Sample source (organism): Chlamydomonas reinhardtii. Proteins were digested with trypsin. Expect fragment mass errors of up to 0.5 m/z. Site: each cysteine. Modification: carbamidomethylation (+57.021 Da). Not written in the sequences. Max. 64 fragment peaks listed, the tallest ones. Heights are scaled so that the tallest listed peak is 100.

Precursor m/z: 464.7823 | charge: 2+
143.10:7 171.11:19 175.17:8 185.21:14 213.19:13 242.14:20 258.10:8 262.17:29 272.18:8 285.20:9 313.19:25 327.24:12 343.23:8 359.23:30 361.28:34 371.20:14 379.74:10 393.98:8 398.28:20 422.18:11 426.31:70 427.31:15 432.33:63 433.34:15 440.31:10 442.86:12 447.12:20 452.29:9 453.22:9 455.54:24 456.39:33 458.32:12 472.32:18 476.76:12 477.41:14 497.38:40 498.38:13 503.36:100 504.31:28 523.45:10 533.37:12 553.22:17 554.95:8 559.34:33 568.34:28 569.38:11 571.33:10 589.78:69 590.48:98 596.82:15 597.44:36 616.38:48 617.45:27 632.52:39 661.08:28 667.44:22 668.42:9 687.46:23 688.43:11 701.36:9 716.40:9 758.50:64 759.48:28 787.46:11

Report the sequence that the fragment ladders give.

Precursor (2+) at m/z 464.7823: neutral mass 927.550 Da.

y series, reading in from the C-terminus, initial value water plus a proton (19.018):
y1 175.17: +156.15 = R
y2 262.17: +87.00 = S
y3 361.28: +99.11 = V
y4 432.33: +71.05 = A
y5 503.36: +71.03 = A
y6 616.38: +113.02 = L/I
y7 687.46: +71.08 = A
y8 758.50: +71.04 = A
Going from the last y ion to the whole peptide (MH+): 170.06 = a gap consistent with A + V, or G + L/I

b ladder, read from the N-terminal end, beginning with a proton (1.007):
b2 171.11: +170.10 = a gap consistent with A + V, or G + L/I
b3 242.14: +71.03 = A
b4 313.19: +71.05 = A
b5 426.31: +113.12 = L/I
b6 497.38: +71.07 = A
b7 568.34: +70.96 = A
b8 667.44: +99.10 = V
Whole peptide (MH+, less water) minus the last b ion: 243.11 = a gap consistent with D + K/Q, or E + N, or G + W, or R + S

That gives [gap 170.10]AALAAVSR; these steps do not settle the rest. Read L as L or I.

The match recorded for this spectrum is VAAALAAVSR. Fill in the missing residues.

VA weighs 170.106, for the gap of 170.10.
Its calculated mass is 927.550 Da, and the precursor gives 927.550.

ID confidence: 99%
Peaks accounted for:
- a2, 143.10
- b2, 171.11
- y1, 175.17
- b3, 242.14
- y2, 262.17
- a4, 285.20
- b4, 313.19
- y3-H2O, 343.23
- y3, 361.28
- y8 2+, 379.74
- b5, 426.31
- b5 13C, 427.31
- y4, 432.33
- y4 13C, 433.34
- b6, 497.38
- b6 13C, 498.38
- y5, 503.36
- y5 13C, 504.31
- b7, 568.34
- b7 13C, 569.38
- y6, 616.38
- b8, 667.44
- b8 13C, 668.42
- y7, 687.46
- y7 13C, 688.43
- y8, 758.50
- y8 13C, 759.48